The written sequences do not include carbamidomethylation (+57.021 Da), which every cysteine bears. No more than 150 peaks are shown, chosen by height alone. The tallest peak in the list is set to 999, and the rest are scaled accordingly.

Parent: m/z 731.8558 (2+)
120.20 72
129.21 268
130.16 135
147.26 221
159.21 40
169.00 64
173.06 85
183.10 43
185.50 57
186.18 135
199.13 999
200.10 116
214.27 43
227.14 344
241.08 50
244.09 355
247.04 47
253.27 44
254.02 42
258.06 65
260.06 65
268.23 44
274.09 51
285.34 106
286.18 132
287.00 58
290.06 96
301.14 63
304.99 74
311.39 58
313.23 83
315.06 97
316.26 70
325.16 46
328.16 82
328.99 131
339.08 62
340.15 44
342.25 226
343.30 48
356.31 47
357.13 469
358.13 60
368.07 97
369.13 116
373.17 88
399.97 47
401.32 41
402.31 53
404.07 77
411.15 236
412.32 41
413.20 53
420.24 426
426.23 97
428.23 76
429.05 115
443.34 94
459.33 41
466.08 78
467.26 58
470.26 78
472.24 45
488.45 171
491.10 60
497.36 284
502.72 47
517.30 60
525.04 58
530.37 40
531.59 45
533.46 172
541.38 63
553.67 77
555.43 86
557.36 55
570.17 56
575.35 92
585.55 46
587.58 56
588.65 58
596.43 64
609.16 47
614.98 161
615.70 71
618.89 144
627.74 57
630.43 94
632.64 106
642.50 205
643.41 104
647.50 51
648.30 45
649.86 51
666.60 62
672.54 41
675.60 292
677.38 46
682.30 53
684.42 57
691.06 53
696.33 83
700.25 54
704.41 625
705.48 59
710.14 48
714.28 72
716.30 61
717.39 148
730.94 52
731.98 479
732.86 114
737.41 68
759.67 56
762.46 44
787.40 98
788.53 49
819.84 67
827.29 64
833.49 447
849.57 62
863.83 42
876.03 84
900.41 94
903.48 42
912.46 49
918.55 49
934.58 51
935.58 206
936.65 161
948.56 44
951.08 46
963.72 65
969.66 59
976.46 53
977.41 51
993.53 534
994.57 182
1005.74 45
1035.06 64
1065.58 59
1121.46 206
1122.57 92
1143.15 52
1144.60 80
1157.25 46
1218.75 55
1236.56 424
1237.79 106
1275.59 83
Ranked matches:
* ILDGACEGNLCIK 99%
Precursor mass error: +1.0 ppm | Intensity explained: 39% | Bonds covered: 10 of 12 | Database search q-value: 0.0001 | Source protein: Acetyl-coenzyme A synthetase (acsA, A9W5V0) | Protein positions: 454-466 | Species: Methylorubrum extorquens | Neutral mass: 1461.697 Da
What each peak is: 199.13 [a2], 704.41 [y6], 993.53 [y8], 833.49 [y7], 420.24 [y3], 1236.56 [y11], 227.14 [b2], 675.60 [y12^2], 497.36 [y8^2], 129.21 [y1-H2O], 342.25 [b3], 147.26 [y1], 1121.46 [y10], 994.57 [y8 M+1], 533.46 [y4], 488.45 [y8-H2O^2], 618.89 [y11^2], 630.43 [b6 or y5-NH3], 1122.57 [y10 M+1], 470.26 [b5], 705.48 [y6 M+1], 976.46 [y8-NH3], 647.50 [y5], 912.46 [b9-H2O]

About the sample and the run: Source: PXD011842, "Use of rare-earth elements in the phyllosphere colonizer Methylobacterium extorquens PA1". Organism: Methylorubrum extorquens PA1. The sample: strain: PA1; material: bacterial cells. Digestion enzyme: trypsin. Tandem mass spectra were obtained on Orbitrap Fusion by means of HCD fragmentation. Expect fragment mass errors of up to 0.5 m/z.